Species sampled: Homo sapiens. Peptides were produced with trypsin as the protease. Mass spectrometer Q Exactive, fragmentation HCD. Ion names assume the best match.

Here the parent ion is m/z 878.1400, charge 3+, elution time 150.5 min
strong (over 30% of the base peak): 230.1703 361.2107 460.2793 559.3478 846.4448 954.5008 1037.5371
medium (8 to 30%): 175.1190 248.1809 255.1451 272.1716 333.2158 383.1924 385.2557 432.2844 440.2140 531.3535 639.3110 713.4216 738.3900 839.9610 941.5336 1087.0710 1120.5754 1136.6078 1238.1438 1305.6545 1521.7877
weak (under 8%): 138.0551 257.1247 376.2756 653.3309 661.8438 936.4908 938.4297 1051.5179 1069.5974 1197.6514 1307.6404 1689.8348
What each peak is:
175.1190: y1 +R
272.1716: y2 +P
385.2557: y3 +L
954.5008: y8
661.8438: y11^2 +PRD
846.4448: y15^2
1037.5371: y19^2
1087.0710: y20^2 +V
1136.6078: y21^2 +V
361.2107: b1 +[+229.1629]-M
460.2793: b2 +V
559.3478: b3 +V
713.4216: b5 +PG
941.5336: b7 +LD
1069.5974: b9 +GA
1197.6514: b10 +Q
839.9610: b14^2
255.1451: y2-NH3
936.4908: y8-H2O
1051.5179: y9-H2O
1305.6545: y11-NH3
653.3309: y11-NH3^2
333.2158: a1
432.2844: a2
531.3535: a3
257.1247: internal QQ
383.1924: internal PGLD
440.2140: internal PGLDG
230.1703: whole tag
Rank 1: [+229.1629]-MVVPGLDGAQIPRDPSQQELPR (0.99)
Chemical formula: C111[13C]4H191N32[15N]O35S
Mass error: -0.9 ppm
Explained intensity: 86%
Bonds covered: 12 of 21
Protein: Fatty acid synthase (FASN, P49327)
Residues: 1159-1180
Species: Homo sapiens
Measured neutral mass: 2631.398 Da
Order not shown by the fragments: P4-G5, L6-D7, G8-A9, P12-D14, P15-E19